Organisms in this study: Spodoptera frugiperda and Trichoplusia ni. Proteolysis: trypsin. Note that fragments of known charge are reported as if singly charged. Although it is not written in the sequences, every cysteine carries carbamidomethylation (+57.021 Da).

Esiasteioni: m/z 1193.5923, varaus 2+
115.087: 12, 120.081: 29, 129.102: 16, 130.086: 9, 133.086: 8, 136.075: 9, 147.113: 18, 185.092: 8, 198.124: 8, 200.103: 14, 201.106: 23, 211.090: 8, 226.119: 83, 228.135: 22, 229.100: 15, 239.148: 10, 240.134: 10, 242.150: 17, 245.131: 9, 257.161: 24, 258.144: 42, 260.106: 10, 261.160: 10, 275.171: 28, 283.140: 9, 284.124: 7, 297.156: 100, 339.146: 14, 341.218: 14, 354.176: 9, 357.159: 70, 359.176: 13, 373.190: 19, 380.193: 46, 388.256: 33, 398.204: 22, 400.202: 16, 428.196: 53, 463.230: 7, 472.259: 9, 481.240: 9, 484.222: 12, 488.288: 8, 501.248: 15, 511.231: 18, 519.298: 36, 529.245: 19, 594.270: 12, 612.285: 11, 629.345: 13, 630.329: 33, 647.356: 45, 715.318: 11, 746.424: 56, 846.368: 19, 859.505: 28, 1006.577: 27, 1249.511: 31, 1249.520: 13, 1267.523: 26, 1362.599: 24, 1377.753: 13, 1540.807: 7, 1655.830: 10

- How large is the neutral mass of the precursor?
  2385.170 Da; that is (m/z − 1.00728) times 2.

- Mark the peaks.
  immonium F (120.08); y1-H2O (129.10); y1-NH3 (130.09); immonium Y (136.08); y1 (147.11); internal PQ-CO (198.12); internal QA (200.10); a2 (201.11); b2-H2O (211.09); internal PQ (226.12); internal VQ (228.14); b2 (229.10); internal LQ (242.15); internal ML (245.13); y2-H2O (257.16); y2-NH3 (258.14); internal QM (260.11); internal LF (261.16); y2 (275.17); internal PQA (297.16); b3-H2O (339.15); internal IVQ (341.22); b3 (357.16); internal VQM (359.18); internal QML (373.19); y3 (388.26); internal PQAT (398.20); a4 (400.20); b4 (428.20); internal IVQM (472.26); internal FIVQ (488.29); a5 (501.25); b5-H2O (511.23); y4 (519.30); b5 (529.25); b6-H2O (612.29); y5-NH3 (630.33); y5 (647.36); y6 (746.42); b8 (846.37); y7 (859.51); y8 (1006.58); b12-H2O (1249.51); b12 (1267.52); b13-H2O (1362.60); y12 (1377.75); y13 (1540.81); y14 (1655.83)

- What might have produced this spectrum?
  MPQATTTDYGNSLFIVQMLQK
Certainty: firm, 99%
Runners-up: none

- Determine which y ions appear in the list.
  y1, y2, y3, y4, y5, y6, y7, y8, y12, y13 and y14.

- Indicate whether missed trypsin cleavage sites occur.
  No missed cleavages.